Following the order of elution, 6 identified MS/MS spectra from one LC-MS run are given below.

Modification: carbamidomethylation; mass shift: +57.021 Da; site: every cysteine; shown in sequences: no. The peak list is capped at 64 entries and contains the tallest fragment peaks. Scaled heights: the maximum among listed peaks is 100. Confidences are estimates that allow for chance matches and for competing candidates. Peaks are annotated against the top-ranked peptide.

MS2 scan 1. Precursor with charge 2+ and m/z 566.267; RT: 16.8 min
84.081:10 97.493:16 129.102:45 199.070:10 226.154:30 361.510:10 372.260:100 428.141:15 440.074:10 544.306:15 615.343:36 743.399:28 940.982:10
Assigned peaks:
imm(K-NH3): 84.081
y1-H2O: 129.102
b2-H2O: 199.070
int. PK: 226.154
y3: 372.260
b5-H2O: 428.141
y5: 544.306
y6: 615.343
y8: 743.399
Assignment: ESGDGAAGDPKK, probable, 90%
Taxon: Macaca mulatta

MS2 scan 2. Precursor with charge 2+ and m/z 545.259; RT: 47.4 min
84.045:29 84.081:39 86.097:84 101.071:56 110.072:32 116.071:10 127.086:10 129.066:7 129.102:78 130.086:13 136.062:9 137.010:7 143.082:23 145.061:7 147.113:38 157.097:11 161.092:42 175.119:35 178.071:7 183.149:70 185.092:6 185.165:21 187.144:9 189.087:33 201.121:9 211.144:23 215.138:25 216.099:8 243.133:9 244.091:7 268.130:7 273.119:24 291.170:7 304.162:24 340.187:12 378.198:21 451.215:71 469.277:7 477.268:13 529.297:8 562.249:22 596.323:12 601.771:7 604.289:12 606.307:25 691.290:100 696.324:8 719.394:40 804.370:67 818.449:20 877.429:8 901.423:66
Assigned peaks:
imm(E-H2O): 84.045
imm(L/I): 86.097
int. SP-CO: 157.097
a2: 161.092
y1: 175.119
int. PL-CO: 183.149
int. SP: 185.092
b2: 189.087
int. PL: 211.144
int. LE-CO: 215.138
int. LE: 243.133
b3-H2O: 268.130
y2: 304.162
int. PLE: 340.187
y7 2+: 451.215
y4: 562.249
y5: 691.290
y6: 804.370
y7: 901.423
Assignment: TSPLEEEER, confident, 99%
Taxon: Macaca mulatta
Looks chimeric with: SGQVLEVSGSK/2 at m/z 545.79, with b2 145.061, y1 147.113, b3 273.119, y4 378.198, y5 477.268, y6 606.307, y7 719.394

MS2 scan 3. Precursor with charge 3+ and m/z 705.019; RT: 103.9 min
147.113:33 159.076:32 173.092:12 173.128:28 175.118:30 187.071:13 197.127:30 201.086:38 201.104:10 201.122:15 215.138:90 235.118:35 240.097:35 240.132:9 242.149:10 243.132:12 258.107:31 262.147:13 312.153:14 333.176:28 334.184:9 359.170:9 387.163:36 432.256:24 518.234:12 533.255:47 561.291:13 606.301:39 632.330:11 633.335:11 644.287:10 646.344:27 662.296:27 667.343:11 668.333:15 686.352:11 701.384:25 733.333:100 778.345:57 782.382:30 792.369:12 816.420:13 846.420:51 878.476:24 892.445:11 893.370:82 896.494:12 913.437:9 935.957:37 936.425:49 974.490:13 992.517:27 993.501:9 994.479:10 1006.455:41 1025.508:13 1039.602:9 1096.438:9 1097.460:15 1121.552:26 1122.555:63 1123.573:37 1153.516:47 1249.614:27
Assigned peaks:
y1: 147.113
int. SA: 159.076
int. AE-CO: 173.092
int. LS-CO: 173.128
int. AD: 187.071
int. AE: 201.086
int. LS: 201.122
a2: 215.138
int. QI: 242.149
b2: 243.132
b3-H2O: 312.153
y3: 333.176
y5: 533.255
b10-H2O 2+: 561.291
y6-H2O: 644.287
y6: 662.296
b6-H2O: 668.333
b6: 686.352
y7: 733.333
b14-NH3 2+: 782.382
y8: 846.420
b8-H2O: 878.476
y16 2+: 892.445
b8: 896.494
y17 2+: 935.957
y9: 974.490
y18 2+: 992.517
b9-NH3: 993.501
b10-H2O: 1121.552
b10-NH3: 1122.555
b11-H2O: 1249.614
Assignment: ELSAERPLNEQIAEAEADK, confident, 99%
Looks chimeric with: EQFLDGDGWTSR/2 at m/z 705.82, with y1 175.118, b2 258.107, y5 606.301, y7 778.345, y8 893.370, y9 1006.455

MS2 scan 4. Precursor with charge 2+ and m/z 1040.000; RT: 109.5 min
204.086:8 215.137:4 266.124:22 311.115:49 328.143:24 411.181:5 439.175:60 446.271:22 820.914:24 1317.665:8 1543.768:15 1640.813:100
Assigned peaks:
int. HQ: 266.124
b2: 311.115
a3: 411.181
b3: 439.175
y4: 446.271
y18 2+: 820.914
y15: 1317.665
y17: 1543.768
y18: 1640.813
Assignment: [+42.0106]-MHQPPESTAAAAAAAADISAR, probable, 90%

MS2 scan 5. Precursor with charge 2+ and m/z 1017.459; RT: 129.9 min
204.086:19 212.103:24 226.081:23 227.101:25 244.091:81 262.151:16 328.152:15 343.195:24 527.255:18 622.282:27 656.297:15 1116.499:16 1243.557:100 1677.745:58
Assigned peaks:
b2-H2O: 226.081
int. PE: 227.101
b2: 244.091
y4: 527.255
y5: 656.297
y9: 1116.499
y14: 1677.745
Assignment: ENLPETSFESMIEHENK, probable, 90%

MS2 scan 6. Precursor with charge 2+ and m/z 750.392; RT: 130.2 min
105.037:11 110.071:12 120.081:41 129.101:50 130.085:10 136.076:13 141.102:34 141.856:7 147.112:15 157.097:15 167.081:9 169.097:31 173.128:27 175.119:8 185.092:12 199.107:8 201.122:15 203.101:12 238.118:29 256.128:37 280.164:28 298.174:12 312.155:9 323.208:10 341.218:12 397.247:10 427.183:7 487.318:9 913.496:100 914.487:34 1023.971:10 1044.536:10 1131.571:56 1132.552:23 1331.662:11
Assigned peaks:
y1-H2O: 129.101
y1-NH3: 130.085
a2: 141.102
y1: 147.112
int. PS-CO: 157.097
int. PS-H2O: 167.081
b2: 169.097
int. SI-CO: 173.128
int. PS: 185.092
int. SI: 201.122
b3-H2O: 238.118
b3: 256.128
int. PSI-H2O: 280.164
int. PSI: 298.174
int. PDV: 312.155
int. LNL: 341.218
int. PDVD: 427.183
y4: 487.318
y8: 913.496
y9: 1044.536
y10: 1131.571
Assignment: APSISMPDVDLNLK, confident, 99%

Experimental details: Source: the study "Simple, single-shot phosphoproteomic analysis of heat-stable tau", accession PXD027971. Organisms in this study: Macaca mulatta and Rattus norvegicus. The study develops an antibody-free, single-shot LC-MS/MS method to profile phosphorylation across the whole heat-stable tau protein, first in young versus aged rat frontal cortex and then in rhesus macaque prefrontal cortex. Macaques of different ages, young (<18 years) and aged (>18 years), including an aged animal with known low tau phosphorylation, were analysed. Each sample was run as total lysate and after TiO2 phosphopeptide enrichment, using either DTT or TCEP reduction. Sample details: material: dorsolateral prefrontal cortex; time: 28.6 years of age; age group: aged; extract: heat-stable fraction, total lysate (unenriched). Digestion protease: trypsin. Instrument = Q Exactive.